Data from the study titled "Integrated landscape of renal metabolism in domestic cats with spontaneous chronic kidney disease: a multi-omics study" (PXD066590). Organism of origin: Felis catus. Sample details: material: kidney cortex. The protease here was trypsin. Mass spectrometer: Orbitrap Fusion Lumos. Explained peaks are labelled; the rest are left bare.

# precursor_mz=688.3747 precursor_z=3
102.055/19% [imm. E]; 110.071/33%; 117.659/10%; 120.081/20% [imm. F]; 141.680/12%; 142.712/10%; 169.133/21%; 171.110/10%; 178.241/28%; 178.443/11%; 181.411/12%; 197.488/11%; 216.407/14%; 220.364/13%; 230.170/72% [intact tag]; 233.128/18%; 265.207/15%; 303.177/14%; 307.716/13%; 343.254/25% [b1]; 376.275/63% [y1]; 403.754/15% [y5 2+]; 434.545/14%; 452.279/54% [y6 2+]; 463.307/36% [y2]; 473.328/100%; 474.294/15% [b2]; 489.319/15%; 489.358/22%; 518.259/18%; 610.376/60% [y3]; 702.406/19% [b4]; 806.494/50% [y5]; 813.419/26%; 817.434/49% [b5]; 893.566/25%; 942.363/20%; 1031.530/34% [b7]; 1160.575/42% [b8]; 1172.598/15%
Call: [TMT6plex]-IMVEDVDEPPVFSK[TMT6plex] (confidence 99%)
Mods: a TMT 6/10/11-plex tag on the N-terminus and a TMT 6/10/11-plex tag on K14 | Formula: C88[13C]8H153N17[15N]2O28S | Monoisotopic mass: 2062.1062 Da | Mass error: -1.9 ppm | Explained intensity: 53% | Bond coverage: 10 of 13 | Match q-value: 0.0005 | Protein match: Cadherin-6 (CDH6, A0ABI7ZUF8) | Residues: 372-385 | Organism: Felis catus | Precursor neutral mass: 2062.102 Da | Residues whose order the peaks leave open: V3-E4, V6-D7, P10-V11